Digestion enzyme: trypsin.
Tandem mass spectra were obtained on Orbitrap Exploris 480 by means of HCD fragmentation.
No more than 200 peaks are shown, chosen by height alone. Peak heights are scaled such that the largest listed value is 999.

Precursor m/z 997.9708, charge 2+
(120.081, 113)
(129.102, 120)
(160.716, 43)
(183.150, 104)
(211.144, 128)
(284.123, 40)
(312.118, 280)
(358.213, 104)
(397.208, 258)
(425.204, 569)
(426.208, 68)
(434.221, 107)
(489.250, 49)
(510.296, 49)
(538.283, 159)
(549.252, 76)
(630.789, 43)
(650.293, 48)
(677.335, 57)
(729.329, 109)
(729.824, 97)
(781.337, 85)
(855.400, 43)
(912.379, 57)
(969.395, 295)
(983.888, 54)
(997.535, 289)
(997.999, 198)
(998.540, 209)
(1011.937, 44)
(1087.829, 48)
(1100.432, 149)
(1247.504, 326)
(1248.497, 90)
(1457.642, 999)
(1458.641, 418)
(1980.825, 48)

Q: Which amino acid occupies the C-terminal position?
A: R, arginine.

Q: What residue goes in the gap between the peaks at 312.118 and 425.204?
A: Here the gap is 113.086, a match for leucine or isoleucine (L/I) with its residue mass of 113.084.

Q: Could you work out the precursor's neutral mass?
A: 1993.927 Da, found by subtracting 1.00728 from the m/z and multiplying the difference by 2.

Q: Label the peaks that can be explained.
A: y3+ (434.221), y4+ (549.252), y5+ (650.293), y6+ (781.337), y7+ (912.379), y8+ (969.395), y9+ (1100.432), y10+ (1247.504), y12+ (1457.642), y12++ (729.329), b3+ (312.118), b4+ (425.204), b5+ (538.283), a3+ (284.123), a4+ (397.208), a5+ (510.296), LP-CO internal (183.150), LP internal (211.144), PIF internal (358.213), PIFM internal (489.250), imm. F (120.081), b4+ iso1 (426.208), y12++ iso1 (729.824), y10+ iso1 (1248.497), y12+ iso1 (1458.641)

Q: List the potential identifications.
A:
1. (-17.03)-QAELLPIFMGMMTDMQR, probability 90%

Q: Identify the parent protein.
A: Mucin-associated surface protein (MASP) (Amuc_0866, B2UQG4), residues 120 to 136.

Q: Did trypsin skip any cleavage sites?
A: No.

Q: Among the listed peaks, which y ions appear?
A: y3, y4, y5, y6, y7, y8, y9, y10 and y12.

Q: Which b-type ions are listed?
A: b3, b4 and b5.